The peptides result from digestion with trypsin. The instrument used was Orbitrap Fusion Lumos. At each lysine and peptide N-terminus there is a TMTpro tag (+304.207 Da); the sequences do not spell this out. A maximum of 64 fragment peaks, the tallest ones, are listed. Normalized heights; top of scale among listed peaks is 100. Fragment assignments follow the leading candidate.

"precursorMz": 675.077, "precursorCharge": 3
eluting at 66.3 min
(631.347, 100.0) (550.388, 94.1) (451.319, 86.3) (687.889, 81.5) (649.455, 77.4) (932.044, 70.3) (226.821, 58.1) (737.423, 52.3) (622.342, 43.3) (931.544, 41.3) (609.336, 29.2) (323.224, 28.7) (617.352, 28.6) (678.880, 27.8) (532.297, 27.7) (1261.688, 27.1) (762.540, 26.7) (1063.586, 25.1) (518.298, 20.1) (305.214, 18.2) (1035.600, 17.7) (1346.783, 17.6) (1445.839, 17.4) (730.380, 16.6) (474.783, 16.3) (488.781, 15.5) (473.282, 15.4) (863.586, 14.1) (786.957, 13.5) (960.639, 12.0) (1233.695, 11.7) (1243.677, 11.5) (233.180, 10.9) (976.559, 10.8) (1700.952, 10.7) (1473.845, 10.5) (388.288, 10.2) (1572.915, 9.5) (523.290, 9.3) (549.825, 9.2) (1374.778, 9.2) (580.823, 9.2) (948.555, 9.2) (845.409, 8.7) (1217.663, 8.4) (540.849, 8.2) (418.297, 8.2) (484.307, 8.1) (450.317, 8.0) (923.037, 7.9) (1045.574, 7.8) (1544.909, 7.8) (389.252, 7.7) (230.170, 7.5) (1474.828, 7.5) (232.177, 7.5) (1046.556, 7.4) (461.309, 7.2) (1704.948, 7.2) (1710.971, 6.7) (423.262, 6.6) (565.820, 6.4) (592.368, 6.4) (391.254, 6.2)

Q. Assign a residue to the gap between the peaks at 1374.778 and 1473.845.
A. With a residue mass of 99.068, valine (V) matches the gap of 99.067.

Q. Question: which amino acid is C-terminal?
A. K = lysine.

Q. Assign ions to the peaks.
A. y1 +K at 451.319; y2 +V at 550.388; y3 +V at 649.455; y4 +I at 762.540; y5 +T at 863.586; y6 +P at 960.639; b5++ at 423.262; b6 +M at 976.559; b6++ at 488.781; b7 +S at 1063.586; b7++ at 532.297; b8++ +P at 580.823; b9 +T at 1261.688; b9++ at 631.347; b10 +I at 1374.778; b10++ at 687.889; b11 +V at 1473.845; b11++ at 737.423; b12 +V at 1572.915; b12++ at 786.957; y12-H2O at 1544.909; b7-H2O at 1045.574; b7-NH3 at 1046.556; b7-H2O++ at 523.290; b9-H2O at 1243.677; b9-H2O++ at 622.342; b10-H2O++ at 678.880; a6 at 948.555; a7 at 1035.600; a9 at 1233.695; a10 at 1346.783; a11 at 1445.839; cleaved tag at 305.214

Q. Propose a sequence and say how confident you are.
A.
#1 RPLSSMSPTIVVK - 0.99

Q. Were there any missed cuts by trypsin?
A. Zero missed sites.

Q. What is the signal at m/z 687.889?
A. The peak at m/z 687.889 comes from b10++, that is, the first 10 residues (RPLSSMSPTI), charge 2+.